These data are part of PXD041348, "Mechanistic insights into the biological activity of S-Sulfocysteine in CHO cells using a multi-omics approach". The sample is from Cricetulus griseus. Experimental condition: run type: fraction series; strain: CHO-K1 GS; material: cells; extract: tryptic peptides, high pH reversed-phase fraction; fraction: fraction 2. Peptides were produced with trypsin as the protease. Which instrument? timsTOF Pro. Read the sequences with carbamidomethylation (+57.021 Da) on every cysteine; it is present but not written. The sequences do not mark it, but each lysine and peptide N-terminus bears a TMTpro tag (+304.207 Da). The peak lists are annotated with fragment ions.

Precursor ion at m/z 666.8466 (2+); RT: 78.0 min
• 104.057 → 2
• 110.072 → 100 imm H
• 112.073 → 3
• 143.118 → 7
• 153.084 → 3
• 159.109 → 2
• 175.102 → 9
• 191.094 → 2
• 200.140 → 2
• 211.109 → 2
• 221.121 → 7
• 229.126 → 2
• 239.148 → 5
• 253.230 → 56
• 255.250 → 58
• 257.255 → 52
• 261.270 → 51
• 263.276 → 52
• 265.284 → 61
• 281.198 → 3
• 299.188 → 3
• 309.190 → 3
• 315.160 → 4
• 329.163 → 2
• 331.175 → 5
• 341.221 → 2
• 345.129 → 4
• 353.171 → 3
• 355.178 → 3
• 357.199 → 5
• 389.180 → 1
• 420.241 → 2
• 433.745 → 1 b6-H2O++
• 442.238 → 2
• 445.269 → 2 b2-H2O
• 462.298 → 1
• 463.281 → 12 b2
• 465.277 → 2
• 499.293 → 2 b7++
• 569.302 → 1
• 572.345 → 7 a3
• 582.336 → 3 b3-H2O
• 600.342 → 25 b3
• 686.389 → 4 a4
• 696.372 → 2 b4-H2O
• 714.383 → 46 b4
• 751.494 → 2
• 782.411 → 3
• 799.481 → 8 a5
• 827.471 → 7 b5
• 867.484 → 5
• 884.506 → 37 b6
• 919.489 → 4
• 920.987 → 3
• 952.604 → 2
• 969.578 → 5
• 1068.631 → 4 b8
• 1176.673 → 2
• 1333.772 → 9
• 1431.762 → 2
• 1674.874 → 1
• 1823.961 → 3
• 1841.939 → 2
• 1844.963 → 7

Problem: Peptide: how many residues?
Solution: The peptide is 10 residues long.

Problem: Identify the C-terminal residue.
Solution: The residue is aspartate (D).

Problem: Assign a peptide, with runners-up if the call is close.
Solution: ASHNIGIAMD - 0.99

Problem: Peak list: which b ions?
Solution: b2, b3, b4, b5, b6, b7 and b8.

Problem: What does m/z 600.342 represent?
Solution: The peak at m/z 600.342 comes from b3, that is, the first 3 residues (ASH), charge 1+.

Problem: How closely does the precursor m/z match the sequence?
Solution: The m/z calculates to 666.8487, so the error is -3.1 ppm.

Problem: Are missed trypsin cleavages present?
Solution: Missed cleavages: none.